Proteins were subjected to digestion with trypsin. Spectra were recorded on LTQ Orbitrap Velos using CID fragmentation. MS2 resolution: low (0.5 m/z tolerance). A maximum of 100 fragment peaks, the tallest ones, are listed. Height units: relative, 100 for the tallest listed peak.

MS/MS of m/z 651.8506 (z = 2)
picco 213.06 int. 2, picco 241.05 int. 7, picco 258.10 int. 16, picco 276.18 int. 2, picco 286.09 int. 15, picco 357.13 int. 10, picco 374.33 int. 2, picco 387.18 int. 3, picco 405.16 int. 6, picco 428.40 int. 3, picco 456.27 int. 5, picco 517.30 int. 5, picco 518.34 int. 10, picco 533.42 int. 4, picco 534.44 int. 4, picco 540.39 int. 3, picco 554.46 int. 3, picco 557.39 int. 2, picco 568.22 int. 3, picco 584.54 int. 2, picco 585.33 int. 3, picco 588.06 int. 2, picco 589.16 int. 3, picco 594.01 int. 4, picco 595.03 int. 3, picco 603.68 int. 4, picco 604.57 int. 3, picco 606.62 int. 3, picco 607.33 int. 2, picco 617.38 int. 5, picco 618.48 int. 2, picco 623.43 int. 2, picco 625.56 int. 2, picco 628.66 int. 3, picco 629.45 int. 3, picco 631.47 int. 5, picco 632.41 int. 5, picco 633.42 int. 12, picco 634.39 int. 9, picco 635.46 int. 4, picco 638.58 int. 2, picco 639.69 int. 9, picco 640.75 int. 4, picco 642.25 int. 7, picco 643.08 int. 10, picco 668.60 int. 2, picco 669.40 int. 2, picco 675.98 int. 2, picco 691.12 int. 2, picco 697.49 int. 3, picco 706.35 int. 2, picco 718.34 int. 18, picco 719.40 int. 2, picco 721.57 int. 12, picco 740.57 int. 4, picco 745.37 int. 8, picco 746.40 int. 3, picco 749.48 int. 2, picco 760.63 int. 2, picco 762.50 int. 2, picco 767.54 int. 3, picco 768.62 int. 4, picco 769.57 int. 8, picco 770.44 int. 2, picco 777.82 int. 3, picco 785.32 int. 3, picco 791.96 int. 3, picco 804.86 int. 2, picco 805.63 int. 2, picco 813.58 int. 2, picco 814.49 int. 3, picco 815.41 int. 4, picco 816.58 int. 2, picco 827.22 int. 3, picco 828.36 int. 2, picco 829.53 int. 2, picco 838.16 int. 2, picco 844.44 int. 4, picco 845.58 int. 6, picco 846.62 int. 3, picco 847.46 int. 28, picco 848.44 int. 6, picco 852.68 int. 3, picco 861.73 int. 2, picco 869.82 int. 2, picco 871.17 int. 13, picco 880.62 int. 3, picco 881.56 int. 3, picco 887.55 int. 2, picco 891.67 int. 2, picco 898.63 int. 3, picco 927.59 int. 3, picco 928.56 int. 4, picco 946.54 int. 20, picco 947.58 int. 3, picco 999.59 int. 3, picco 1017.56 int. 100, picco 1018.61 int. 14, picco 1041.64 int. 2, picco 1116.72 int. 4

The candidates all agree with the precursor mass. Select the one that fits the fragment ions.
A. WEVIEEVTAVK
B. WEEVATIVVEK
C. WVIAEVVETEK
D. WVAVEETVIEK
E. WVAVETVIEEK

Candidate E.

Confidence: 99%
Identified fragments: 258.10 [a2 or y2-H2O] | 276.18 [y2] | 286.09 [b2] | 357.13 [b3] | 387.18 [y3-H2O] | 405.16 [y3] | 456.27 [b4] | 518.34 [y4] | 585.33 [b5] | 617.38 [y5] | 618.48 [y5 isotope] | 643.08 [parent-H2O++] | 718.34 [y6] | 719.40 [y6 isotope] | 847.46 [y7] | 848.44 [y7 isotope] | 898.63 [b8] | 928.56 [y8-H2O] | 946.54 [y8] | 947.58 [y8 isotope] | 1017.56 [y9] | 1018.61 [y9 isotope] | 1116.72 [y10]